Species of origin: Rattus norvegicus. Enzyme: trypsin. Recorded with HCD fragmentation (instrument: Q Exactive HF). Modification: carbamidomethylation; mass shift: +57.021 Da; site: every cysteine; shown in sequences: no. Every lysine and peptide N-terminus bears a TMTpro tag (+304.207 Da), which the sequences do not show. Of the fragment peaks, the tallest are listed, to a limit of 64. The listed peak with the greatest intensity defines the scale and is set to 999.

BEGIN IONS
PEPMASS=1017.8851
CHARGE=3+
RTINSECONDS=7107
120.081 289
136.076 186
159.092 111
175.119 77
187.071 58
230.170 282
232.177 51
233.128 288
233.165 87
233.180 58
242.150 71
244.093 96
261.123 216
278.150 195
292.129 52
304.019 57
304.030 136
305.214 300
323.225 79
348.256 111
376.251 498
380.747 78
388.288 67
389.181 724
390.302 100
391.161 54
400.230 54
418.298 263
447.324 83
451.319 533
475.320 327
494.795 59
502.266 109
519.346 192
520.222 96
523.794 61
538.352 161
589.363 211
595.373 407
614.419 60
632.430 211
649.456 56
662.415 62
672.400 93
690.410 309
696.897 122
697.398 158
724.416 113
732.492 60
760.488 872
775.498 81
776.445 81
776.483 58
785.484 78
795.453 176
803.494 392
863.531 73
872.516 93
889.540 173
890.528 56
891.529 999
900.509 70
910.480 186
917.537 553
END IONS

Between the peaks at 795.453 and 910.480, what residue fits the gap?
The spacing comes out at 115.027. That corresponds to aspartate (D), residue mass 115.027.

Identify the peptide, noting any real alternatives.
LTLQMPYQLFIGGEFVDAEGSK
Estimated probability: 0.99
Runners-up: nothing close

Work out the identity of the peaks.
b5 891.529 | b4 760.488 | int PYQ 389.181 | y1 451.319 | y3 595.373 | intact tag 305.214 | imm(F) 120.081 | b1 418.298 | b3 632.430 | b2 519.346 | y6 910.480 | imm(Y) 136.076 | y5 795.453 | y2 538.352 | y4 724.416 | int PYQL 502.266 | a1 390.302 | int GGE 244.093 | int QMPY 520.222 | a5 863.531 | a4 732.492 | b3-18 614.419 | int GGEF 391.161

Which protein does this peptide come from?
Cytosolic 10-formyltetrahydrofolate dehydrogenase (Aldh1l1, P28037), residues 416 to 437.